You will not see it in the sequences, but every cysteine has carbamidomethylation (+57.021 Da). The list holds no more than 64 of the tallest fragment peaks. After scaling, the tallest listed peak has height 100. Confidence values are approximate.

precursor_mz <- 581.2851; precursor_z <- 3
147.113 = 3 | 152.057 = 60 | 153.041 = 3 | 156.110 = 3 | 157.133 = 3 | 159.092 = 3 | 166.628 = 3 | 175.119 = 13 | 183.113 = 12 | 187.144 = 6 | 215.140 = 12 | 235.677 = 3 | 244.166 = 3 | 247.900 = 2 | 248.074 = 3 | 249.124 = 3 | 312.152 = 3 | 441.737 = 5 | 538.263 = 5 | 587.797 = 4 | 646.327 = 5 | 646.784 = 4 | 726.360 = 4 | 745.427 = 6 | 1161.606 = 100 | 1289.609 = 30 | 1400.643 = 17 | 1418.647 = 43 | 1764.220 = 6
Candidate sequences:
#1 (-17.03)-QVIEDYEHLEEARK, probability 0.90
PTMs: cyclisation to pyroglutamate on the N-terminus; Calculated mass: 1740.8319 Da; Precursor error: +0.9 ppm; Share of listed intensity explained: 33%; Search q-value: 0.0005; Protein: Pre-mRNA-splicing factor SLU7 (sluh-7, Q21278); Position in protein: 175-188; Taxon: Caenorhabditis elegans; Observed mass: 1740.833 Da
Ions assigned:
147.11 → y_1
745.43 → y_6
441.74 → y_7(2+)
587.80 → y_9(2+)
1289.61 → y_10
1418.65 → y_11
1400.64 → y_11-H2O
183.11 → a_2

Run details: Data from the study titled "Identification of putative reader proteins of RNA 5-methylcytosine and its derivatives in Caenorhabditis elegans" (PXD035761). Source organism: Caenorhabditis elegans. Sample conditions: material: whole worm lysate, RNA bait pulldown; time: gravid adult; medium: NGM plates with E. coli HB101. The digestion used trypsin. Instrument for these spectra: Q Exactive. Where isotope peaks gave a fragment's charge, it was converted to its singly charged m/z.